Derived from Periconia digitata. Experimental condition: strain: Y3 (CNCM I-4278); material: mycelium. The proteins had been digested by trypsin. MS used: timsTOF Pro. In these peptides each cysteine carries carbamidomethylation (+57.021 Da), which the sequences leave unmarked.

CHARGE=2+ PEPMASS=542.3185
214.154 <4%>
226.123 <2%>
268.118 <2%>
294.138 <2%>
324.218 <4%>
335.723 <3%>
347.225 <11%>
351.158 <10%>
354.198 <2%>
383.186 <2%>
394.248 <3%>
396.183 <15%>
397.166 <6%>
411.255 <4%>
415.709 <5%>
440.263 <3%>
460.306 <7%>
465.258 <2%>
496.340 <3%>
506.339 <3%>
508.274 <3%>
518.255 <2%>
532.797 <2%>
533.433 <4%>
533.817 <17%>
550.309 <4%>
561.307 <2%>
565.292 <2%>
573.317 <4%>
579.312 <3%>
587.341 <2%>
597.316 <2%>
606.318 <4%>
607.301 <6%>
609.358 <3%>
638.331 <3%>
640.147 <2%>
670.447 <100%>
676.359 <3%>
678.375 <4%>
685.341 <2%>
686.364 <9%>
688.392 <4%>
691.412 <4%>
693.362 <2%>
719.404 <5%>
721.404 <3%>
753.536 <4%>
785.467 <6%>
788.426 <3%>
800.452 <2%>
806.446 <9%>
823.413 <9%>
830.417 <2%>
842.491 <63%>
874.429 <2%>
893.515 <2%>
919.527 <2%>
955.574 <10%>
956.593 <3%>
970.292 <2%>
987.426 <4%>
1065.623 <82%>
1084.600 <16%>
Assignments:
mz,ion
214.154,a2
335.723,y6 2+
347.225,y3
383.186,internal LGDP
396.183,b4-H2O
397.166,b4-NH3
411.255,internal PIIS
460.306,y4
606.318,b6-H2O
607.301,b6-NH3
670.447,y6
719.404,b7-H2O
785.467,y7
806.446,b8-H2O
842.491,y8
919.527,b9-H2O
955.574,y9
Likeliest peptide: QLGDPIISIK
Conf.: 99%
Also possible: none found
PTMs: none
Chemical formula: C49H86N12O15
Explained intensity: 50%
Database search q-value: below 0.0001
Observed mass: 1082.622 Da
Order not fixed by the main ion series: P5-I6, S8-K10